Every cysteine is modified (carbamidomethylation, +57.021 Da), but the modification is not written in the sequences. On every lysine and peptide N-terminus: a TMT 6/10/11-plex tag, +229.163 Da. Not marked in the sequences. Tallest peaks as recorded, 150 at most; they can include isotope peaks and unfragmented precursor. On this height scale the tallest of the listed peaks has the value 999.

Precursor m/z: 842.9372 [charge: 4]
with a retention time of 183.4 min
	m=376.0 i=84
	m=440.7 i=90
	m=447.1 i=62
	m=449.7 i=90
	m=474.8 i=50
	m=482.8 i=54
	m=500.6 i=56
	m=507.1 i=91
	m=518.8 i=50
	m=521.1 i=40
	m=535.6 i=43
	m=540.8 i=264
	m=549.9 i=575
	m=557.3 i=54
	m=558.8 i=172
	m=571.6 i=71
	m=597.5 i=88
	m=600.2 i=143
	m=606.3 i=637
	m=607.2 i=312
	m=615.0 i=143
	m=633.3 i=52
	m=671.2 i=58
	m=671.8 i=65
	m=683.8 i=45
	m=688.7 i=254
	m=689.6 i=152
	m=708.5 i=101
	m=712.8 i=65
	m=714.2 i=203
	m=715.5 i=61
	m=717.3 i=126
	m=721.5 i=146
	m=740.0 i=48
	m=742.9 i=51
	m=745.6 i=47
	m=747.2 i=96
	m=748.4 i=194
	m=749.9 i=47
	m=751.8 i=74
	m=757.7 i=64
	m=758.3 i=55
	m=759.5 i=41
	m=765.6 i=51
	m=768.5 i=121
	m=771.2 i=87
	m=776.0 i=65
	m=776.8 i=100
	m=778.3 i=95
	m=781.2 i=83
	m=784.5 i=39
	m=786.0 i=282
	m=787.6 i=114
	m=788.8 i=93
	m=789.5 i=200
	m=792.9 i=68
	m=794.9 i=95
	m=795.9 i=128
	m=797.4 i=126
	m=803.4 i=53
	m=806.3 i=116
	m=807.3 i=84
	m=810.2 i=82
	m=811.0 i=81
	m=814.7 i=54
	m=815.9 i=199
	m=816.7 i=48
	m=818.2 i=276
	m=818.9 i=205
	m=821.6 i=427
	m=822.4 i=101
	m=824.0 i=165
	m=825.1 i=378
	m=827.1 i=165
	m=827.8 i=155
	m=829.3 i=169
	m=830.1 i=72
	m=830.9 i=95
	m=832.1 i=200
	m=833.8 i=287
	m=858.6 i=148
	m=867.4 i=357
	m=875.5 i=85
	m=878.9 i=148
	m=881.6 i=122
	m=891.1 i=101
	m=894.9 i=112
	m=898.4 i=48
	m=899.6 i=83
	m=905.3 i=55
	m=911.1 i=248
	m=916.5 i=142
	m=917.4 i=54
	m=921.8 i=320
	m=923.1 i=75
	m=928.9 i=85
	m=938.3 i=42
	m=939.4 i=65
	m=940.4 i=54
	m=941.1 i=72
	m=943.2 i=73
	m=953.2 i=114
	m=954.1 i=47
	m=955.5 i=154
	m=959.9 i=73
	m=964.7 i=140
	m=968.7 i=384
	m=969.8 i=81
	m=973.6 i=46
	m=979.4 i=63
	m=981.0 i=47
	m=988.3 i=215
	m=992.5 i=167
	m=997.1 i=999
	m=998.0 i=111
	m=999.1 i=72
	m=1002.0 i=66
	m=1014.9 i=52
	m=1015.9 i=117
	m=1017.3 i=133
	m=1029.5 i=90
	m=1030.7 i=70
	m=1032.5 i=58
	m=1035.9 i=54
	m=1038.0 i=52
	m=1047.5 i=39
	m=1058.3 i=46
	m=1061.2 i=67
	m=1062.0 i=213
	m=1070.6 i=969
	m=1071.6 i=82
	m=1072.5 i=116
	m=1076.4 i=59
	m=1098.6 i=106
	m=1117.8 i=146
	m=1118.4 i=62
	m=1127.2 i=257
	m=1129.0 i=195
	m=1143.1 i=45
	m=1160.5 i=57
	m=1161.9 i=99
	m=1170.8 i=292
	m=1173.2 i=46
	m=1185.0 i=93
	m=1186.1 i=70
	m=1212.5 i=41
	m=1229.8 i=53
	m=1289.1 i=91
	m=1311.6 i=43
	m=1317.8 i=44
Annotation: 867.4 -> y14^2, 911.1 -> y15^2 +S, 968.7 -> y16^2 +D, 997.1 -> y17^2 +G, 1070.6 -> y18^2 +F, 1127.2 -> y19^2 +L, 1170.8 -> y20^2 +S, 916.5 -> b7, 1029.5 -> b8 +L, 1229.8 -> b10 +SL, 964.7 -> b16^2, 1289.1 -> b22^2, 1098.6 -> b9-H2O, 917.4 -> b7 isotope
Proposed sequence: ELQAGTSLSLFGDSYETQVIAHGQGSSK (confidence 99%)
Mods: only the fixed ones | Monoisotopic mass: 3367.7302 Da | Precursor error: -3.1 ppm | Bonds covered: 10 of 27 | Neutral mass: 3367.720 Da | Order not shown by the fragments: E1-S7, Y15-E16, T17-H22, G23-K28

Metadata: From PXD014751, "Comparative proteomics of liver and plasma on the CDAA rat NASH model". The sample under study is from Rattus norvegicus. The sample: strain: Han Wistar (RjHan:WI); time: 12 weeks on diet; diet: CDAA and CSAA animals mixed in one TMT plex. The sample was digested using trypsin. Fragmentation: CID; instrument: Orbitrap Fusion Lumos. Fragment masses are of low resolution, good to about 0.5 m/z.